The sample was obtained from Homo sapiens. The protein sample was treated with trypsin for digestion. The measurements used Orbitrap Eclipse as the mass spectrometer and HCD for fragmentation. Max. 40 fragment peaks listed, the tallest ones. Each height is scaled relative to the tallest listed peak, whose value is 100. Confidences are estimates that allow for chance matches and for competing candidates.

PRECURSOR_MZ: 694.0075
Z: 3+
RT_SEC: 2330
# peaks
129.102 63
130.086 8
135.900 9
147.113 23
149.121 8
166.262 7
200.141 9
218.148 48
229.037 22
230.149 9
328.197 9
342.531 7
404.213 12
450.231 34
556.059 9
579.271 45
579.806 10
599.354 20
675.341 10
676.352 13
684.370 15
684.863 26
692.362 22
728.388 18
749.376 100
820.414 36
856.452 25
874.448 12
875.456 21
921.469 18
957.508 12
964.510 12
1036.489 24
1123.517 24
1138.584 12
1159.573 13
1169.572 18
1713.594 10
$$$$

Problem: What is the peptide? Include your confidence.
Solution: KAQSLAEQTSDTAGLESSTR
Estimated confidence: 0.99

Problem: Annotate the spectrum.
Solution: 450.231: y4, 579.271: y5, 692.362: y6, 749.376: y7, 820.414: y8, 921.469: y9, 1036.489: y10, 1123.517: y11, 200.141: b2, 328.197: b3, 599.354: b6, 728.388: b7, 856.452: b8, 957.508: b9, 1159.573: b11, 675.341: y6-NH3

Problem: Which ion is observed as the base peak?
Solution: Assignment for m/z 749.376: y7, i.e. the last 7 residues (GLESSTR), charge 1+.